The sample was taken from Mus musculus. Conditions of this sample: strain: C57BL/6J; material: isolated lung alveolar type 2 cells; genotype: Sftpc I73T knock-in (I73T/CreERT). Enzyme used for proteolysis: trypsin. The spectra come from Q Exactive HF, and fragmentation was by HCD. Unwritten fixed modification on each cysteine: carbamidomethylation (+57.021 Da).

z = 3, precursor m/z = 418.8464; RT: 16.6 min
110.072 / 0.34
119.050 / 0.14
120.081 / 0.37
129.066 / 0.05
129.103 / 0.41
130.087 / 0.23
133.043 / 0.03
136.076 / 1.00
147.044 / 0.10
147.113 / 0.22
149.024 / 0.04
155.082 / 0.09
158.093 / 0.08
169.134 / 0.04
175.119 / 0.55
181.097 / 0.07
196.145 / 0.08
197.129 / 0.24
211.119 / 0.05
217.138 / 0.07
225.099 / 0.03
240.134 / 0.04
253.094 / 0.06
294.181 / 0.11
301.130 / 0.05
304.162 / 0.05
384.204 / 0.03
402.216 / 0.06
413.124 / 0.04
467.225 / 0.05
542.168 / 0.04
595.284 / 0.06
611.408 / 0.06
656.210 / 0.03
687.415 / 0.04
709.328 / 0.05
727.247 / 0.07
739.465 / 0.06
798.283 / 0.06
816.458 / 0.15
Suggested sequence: YCDHENAAFK
Confidence in the match: possible
Competing matches: n/a
Matched peaks: H immonium at 110.072, F immonium at 120.081, y1-H2O at 129.103, y1-NH3 at 130.087, C(cam) immonium at 133.043, Y immonium at 136.076, y1 at 147.113, int DH-CO at 225.099, int DH at 253.094, y2 at 294.181, int CDH at 413.124, int CDHE at 542.168